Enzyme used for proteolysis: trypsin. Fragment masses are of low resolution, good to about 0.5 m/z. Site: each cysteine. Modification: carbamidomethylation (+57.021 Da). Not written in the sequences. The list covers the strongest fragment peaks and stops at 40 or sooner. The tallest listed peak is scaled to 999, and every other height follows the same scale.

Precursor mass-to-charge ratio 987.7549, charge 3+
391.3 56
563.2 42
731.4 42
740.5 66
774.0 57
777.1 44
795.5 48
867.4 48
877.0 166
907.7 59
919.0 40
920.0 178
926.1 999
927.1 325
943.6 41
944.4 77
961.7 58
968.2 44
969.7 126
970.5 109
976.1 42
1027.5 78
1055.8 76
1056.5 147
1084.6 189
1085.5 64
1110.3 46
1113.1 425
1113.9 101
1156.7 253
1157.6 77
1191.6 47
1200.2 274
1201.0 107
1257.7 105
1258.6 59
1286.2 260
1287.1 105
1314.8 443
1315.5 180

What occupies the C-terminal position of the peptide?
Residue: lysine (K).

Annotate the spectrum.
y13^2 (740.5), y18^2 (1027.5), y20^2 (1084.6), y21^2 (1113.1), y22^2 (1156.7), y24^2 (1257.7), y26^2 (1314.8), y26^3 (877.0), b13 (1110.3), b20^2 (969.7), y14-H2O^2 (795.5), y27^3 or y16^2 (926.1), y23^2 or b24^2 (1200.2), b26^2 or y25^2 (1286.2)

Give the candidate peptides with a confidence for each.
{"DAFGGDSSGGGSDPFQNEDPFKEGGDPFK": "firm"}

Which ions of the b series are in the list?
b13 and b20.

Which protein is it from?
Epidermal growth factor receptor substrate 15-like 1 (CGI_10006360, K1PN15), residues 1219 to 1247; number of other genes with the same peptide: 4.

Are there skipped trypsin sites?
Number missed: 1, directly after K22.

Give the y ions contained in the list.
y13, y18, y20, y21, y22, y24 and y26.